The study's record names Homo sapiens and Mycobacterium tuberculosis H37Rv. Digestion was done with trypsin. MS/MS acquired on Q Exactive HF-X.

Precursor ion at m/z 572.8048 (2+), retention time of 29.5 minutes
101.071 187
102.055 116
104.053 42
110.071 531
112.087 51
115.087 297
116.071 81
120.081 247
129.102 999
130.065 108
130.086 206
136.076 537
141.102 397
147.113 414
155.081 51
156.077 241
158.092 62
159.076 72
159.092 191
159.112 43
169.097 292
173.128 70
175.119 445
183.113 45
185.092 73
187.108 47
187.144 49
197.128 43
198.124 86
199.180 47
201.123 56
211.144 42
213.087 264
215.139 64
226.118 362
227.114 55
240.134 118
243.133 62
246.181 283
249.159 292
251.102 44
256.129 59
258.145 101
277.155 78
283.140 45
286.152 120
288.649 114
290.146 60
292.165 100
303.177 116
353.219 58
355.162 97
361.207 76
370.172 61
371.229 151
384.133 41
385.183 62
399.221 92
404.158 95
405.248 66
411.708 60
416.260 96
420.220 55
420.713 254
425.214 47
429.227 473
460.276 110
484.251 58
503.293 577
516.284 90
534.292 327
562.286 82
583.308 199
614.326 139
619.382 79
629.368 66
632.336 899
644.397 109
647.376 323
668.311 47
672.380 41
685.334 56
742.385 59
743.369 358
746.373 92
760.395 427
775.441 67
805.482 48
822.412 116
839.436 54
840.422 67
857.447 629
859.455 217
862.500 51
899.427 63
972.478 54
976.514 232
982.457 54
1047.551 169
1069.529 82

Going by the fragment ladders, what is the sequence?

With a charge of 2+, the precursor at m/z 572.8048 amounts to 1143.595 Da as a neutral molecule.

Take water plus a proton (19.018) as the start and read the y series from the C-terminus:
y1 147.113: +128.095 = K
y2 246.181: +99.068 = V
y3 361.207: +115.026 = D
y4 460.276: +99.069 = V
y6 644.397: +184.121 = perhaps A + L/I (order unknown)
y7 775.441: +131.044 = M
y9 976.514: +201.073 = perhaps N + S (order unknown)
y10 1047.551: +71.037 = A
End of the y ladder to MH+: 97.05 = P

The b series goes from the N-terminus, and its starting value is a proton (1.007):
b2 169.097: +168.090 = perhaps A + P (order unknown)
b3 256.129: +87.032 = S
b4 370.172: +114.043 = N
b ion 685.334: +315.162 = residues left unassigned
b ion 899.427: +214.093 = perhaps D + V (order unknown)
From the final b ion to the full peptide (MH+, water subtracted): 227.16 = perhaps K + V (order unknown)

What the steps support is PASNM[184.121]VDVK; they leave the rest open.

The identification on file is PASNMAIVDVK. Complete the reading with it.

184.121 = AI (calculated 184.121)
Calculated mass 1143.596 Da; observed 1143.595 Da.

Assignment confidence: very strong, 99%
Explained peaks: 104.053 [Imm-M] | 129.102 [y1-H2O] | 130.086 [y1-NH3] | 141.102 [a2] | 147.113 [y1] | 169.097 [b2] | 246.181 [y2] | 256.129 [b3] | 361.207 [y3] | 370.172 [b4] | 460.276 [y4] | 644.397 [y6] | 668.311 [b7-NH3] | 685.334 [b7] | 775.441 [y7] | 899.427 [b9] | 976.514 [y9] | 1047.551 [y10]